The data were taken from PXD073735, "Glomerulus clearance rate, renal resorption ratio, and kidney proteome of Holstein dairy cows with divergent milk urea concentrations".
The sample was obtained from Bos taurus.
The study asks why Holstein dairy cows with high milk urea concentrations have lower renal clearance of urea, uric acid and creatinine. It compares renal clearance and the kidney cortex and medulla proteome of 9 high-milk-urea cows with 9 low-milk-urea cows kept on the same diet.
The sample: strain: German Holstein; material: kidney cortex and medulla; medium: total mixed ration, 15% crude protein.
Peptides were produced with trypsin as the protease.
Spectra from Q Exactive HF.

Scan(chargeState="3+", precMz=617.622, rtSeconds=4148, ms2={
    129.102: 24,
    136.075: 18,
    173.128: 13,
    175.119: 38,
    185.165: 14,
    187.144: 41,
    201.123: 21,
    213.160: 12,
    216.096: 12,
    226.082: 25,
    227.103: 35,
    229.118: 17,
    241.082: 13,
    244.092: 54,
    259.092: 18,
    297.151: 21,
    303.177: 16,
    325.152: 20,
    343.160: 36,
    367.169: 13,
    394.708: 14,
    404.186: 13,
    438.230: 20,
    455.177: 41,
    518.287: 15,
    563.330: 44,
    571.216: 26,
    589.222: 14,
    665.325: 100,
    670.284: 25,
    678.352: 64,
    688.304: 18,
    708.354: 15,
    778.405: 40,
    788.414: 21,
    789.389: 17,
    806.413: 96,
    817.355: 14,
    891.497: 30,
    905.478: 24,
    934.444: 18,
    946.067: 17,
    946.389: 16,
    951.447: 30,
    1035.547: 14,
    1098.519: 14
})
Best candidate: M(+15.99)GGPETVEEVQDFLQR (0.95)
Modified residues: oxidation on M1
Formula: C78H123N21O29S
Matched intensity: 40%
Backbone bonds with an ion: 9 of 15
Precursor neutral mass: 1849.844 Da
Termini: one end was not made by the enzyme
Residues whose order the peaks leave open: M1-T6, F13-L14
Marked peaks: 806.41 y6; 678.35 y5; 563.33 y4; 175.12 y1; 343.16 int(VQD); 571.22 b6-H2O; 670.28 b7-H2O; 905.48 y7; 788.41 y6-H2O; 688.30 b7; 789.39 y6-NH3; 303.18 y2; 946.39 b9; 589.22 b6; 817.36 b8; 394.71 y6-H2O 2+